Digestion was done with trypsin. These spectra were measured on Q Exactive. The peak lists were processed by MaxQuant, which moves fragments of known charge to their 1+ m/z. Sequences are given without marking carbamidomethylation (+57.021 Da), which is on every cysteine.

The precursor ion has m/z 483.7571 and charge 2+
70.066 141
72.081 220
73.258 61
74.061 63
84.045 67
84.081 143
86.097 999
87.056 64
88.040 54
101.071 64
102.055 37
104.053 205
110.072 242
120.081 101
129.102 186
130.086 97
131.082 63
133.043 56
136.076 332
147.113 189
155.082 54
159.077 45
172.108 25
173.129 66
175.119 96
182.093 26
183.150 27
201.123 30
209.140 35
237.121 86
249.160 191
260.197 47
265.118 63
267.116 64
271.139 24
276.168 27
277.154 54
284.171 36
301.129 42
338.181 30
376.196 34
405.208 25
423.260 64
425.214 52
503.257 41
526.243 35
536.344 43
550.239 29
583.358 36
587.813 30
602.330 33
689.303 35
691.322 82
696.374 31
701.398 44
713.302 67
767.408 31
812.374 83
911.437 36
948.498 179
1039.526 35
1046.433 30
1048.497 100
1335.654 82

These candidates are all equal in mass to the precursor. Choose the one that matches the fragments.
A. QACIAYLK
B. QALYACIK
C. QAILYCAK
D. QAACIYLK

D; QAACIYLK. Matched b and y ion counts: 4 for A, 3 for B, 2 for C and 7 for D.

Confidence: 99%
Ions assigned: 84.045 -> Q-17 immonium, 84.081 -> K-17 immonium, 86.097 -> L/I immonium, 101.071 -> a1, 129.102 -> y1-18, 130.086 -> y1-17, 133.043 -> C(cam) immonium, 136.076 -> Y immonium, 147.113 -> y1, 172.108 -> a2, 182.093 -> b2-18, 260.197 -> y2, 271.139 -> b3, 423.260 -> y3, 526.243 -> b5-18, 536.344 -> y4, 689.303 -> b6-18, 696.374 -> y5, 767.408 -> y6